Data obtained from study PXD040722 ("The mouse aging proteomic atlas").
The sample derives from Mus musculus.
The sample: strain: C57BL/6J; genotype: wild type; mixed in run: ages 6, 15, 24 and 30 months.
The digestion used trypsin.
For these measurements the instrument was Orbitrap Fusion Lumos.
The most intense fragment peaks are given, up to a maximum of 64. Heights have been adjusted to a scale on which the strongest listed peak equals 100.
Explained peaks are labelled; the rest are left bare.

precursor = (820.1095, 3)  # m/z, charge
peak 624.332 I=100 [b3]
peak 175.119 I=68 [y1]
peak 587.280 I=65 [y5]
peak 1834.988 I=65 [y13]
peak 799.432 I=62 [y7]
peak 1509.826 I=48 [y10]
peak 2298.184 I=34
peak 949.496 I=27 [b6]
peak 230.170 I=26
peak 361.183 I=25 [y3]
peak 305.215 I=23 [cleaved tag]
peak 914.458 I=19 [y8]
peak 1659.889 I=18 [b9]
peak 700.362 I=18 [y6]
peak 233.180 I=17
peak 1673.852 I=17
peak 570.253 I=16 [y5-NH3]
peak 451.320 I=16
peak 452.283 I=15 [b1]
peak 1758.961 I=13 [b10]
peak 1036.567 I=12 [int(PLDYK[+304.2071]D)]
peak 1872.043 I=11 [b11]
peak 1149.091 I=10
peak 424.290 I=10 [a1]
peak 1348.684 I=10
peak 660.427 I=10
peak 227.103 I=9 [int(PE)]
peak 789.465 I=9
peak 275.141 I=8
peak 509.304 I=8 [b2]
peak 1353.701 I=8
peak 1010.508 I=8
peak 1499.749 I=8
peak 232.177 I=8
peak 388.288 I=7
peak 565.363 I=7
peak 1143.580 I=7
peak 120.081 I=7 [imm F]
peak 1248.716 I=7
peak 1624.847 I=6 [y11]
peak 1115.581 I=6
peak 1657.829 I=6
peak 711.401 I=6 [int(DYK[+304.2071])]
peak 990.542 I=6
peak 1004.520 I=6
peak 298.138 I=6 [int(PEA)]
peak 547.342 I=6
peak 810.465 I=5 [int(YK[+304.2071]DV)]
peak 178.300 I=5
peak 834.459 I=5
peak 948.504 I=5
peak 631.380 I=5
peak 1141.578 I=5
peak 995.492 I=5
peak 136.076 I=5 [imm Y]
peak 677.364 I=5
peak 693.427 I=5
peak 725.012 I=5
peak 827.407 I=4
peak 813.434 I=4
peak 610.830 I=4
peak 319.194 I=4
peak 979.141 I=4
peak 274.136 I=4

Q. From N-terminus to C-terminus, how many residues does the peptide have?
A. It has 16 residues.

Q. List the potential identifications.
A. [+304.2071]-FGDPLDYK[+304.2071]DVIPEADR
Confidence: confident, 99%

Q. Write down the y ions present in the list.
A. y1, y3, y5, y6, y7, y8, y10, y11 and y13.